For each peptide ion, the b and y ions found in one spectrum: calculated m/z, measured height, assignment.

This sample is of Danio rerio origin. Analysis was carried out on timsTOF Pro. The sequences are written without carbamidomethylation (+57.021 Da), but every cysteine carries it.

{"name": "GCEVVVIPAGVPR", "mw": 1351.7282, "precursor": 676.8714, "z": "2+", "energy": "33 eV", "MZ": [1135.683, 1006.641, 907.572, 808.504, 757.391, 709.436, 644.307, 596.352, 545.239, 499.299, 446.170, 371.240, 347.102, 272.172, 218.059], "h": [36, 77, 100, 14, 49, 60, 24, 90, 55, 31, 52, 41, 26, 77, 14], "ion": ["y11", "y10", "y9", "y8", "b7", "y7", "b6", "y6", "b5", "y5", "b4", "y3", "b3", "y2", "b2"]}

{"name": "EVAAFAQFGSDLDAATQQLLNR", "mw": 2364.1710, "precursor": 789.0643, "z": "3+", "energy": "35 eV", "MZ": [1357.707, 1242.680, 1129.596, 1123.505, 1014.569, 1008.479, 998.000, 943.532, 872.495, 864.425, 824.918, 771.447, 717.357, 643.389, 589.298, 565.302, 518.261, 515.330, 436.751, 402.246, 371.193, 300.155], "h": [17, 8, 26, 19, 20, 34, 46, 62, 63, 8, 32, 43, 46, 57, 20, 8, 26, 39, 42, 100, 23, 39], "ion": ["y12", "y11", "y10", "b11", "y9", "b10", "y18++", "y8", "y7", "b8", "y15++", "y6", "b7", "y5", "b6", "y10++", "b5", "y4", "y7++", "y3", "b4", "b3"]}

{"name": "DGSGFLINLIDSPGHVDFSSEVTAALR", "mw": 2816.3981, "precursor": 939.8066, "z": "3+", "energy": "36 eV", "MZ": [1294.664, 1279.666, 1251.155, 1232.616, 1195.595, 1177.621, 1145.584, 1144.047, 1121.079, 1094.513, 1080.568, 1064.537, 1030.557, 1029.992, 1007.516, 950.974, 933.500, 917.473, 894.432, 869.426, 846.468, 836.918, 811.912, 804.389, 793.402, 759.436, 744.876, 716.365, 690.346, 630.393, 577.262, 540.788, 531.325, 467.254, 464.178, 430.277, 359.240, 317.109, 288.203, 260.088], "h": [18, 17, 28, 15, 35, 39, 26, 33, 30, 28, 24, 34, 9, 7, 7, 68, 36, 31, 26, 34, 31, 100, 14, 32, 36, 24, 15, 39, 55, 13, 84, 28, 48, 31, 72, 17, 47, 44, 31, 37], "ion": ["y12", "y24++", "y23++", "b12", "y11", "y22++", "b11", "b22++", "y21++", "b21++", "y10", "y20++", "b10", "b20++", "y19++", "y18++", "y9", "b9", "y17++", "b17++", "y8", "y16++", "b16++", "b8", "y15++", "y7", "y14++", "y13++", "b7", "y6", "b6", "y10++", "y5", "y9++", "b5", "y4", "y3", "b4", "y2", "b3"]}

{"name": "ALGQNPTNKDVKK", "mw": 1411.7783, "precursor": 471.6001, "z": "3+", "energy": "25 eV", "MZ": [1043.584, 929.541, 832.489, 731.441, 671.378, 614.836, 586.325, 569.796, 522.296, 465.274, 374.276, 275.208], "h": [11, 26, 48, 56, 68, 100, 12, 58, 39, 31, 87, 11], "ion": ["y9", "y8", "y7", "y6", "y12++", "y11++", "y10++", "b11++", "y9++", "y8++", "y3", "y2"]}

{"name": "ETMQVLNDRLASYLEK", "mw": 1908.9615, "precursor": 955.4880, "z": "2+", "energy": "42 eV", "MZ": [1521.737, 1358.673, 1321.711, 1271.641, 1208.627, 1200.604, 1094.584, 1087.520, 979.557, 931.419, 823.456, 710.372, 702.349, 639.335, 589.265, 552.303, 389.239, 276.155], "h": [51, 34, 11, 10, 40, 10, 15, 63, 81, 71, 25, 43, 10, 46, 52, 47, 100, 58], "ion": ["b13", "b12", "y11", "b11", "y10", "b10", "y9", "b9", "y8", "b8", "y7", "y6", "b6", "y5", "b5", "y4", "y3", "y2"]}

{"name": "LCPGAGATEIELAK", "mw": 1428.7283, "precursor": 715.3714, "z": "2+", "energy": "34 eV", "MZ": [1156.621, 1059.568, 1002.547, 931.509, 874.488, 857.382, 803.451, 702.403, 627.292, 573.361, 499.233, 460.277, 428.196, 371.175, 331.234, 274.122], "h": [100, 36, 74, 15, 68, 17, 56, 58, 15, 64, 14, 50, 51, 29, 32, 62], "ion": ["y12", "y11", "y10", "y9", "y8", "b9", "y7", "y6", "b7", "y5", "b5", "y4", "b4", "b3", "y3", "b2"]}

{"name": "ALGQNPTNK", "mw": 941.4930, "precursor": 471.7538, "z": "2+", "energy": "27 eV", "MZ": [871.463, 796.395, 758.379, 701.358, 682.352, 581.304, 573.299, 484.251, 459.256, 370.208, 362.203, 261.156, 242.150, 185.128], "h": [10, 2, 45, 8, 2, 6, 53, 13, 100, 2, 10, 34, 8, 7], "ion": ["y8", "b8", "y7", "y6", "b7", "b6", "y5", "b5", "y4", "b4", "y3", "y2", "b3", "b2"]}

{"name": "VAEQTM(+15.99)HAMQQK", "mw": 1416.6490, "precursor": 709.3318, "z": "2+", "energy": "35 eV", "MZ": [1247.551, 1015.434, 990.450, 889.402, 884.393, 813.356, 742.366, 676.297, 605.308, 534.270, 529.262, 428.214, 403.230, 300.155, 275.171], "h": [47, 24, 27, 12, 56, 79, 51, 39, 12, 44, 29, 40, 44, 24, 100], "ion": ["y10", "b9", "y8", "y7", "b8", "b7", "y6", "b6", "y5", "y4", "b5", "b4", "y3", "b3", "y2"]}

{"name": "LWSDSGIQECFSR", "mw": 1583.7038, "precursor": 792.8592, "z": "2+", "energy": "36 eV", "MZ": [1285.548, 1198.516, 1083.489, 996.457, 939.435, 826.351, 759.367, 698.293, 646.283, 569.250, 502.230, 409.219, 300.171, 262.151], "h": [100, 12, 31, 56, 12, 12, 15, 36, 28, 74, 51, 29, 82, 64], "ion": ["y11", "y10", "y9", "y8", "y7", "y6", "b7", "y5", "b6", "y4", "b4", "y3", "b2", "y2"]}

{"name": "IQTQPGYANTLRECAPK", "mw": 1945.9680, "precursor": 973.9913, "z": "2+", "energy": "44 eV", "MZ": [1476.726, 1088.552, 974.509, 973.474, 873.461, 859.431, 788.394, 760.377, 604.276, 568.309, 475.233, 471.256, 343.198, 315.203, 244.166, 242.150], "h": [4, 2, 100, 4, 4, 3, 5, 5, 6, 6, 9, 12, 5, 3, 11, 11], "ion": ["y13", "y9", "y8", "b9", "y7", "b8", "b7", "y6", "y5", "b5", "y4", "b4", "b3", "y3", "y2", "b2"]}

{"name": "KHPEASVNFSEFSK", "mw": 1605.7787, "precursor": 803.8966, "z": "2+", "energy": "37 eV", "MZ": [1341.632, 1044.500, 957.468, 858.399, 749.394, 744.356, 650.326, 597.288, 563.294, 510.256, 492.257, 381.213, 363.214, 266.161, 234.145], "h": [29, 18, 7, 18, 47, 24, 15, 44, 31, 35, 44, 37, 37, 100, 26], "ion": ["y12", "y9", "y8", "y7", "b7", "y6", "b6", "y5", "b5", "y4", "b4", "y3", "b3", "b2", "y2"]}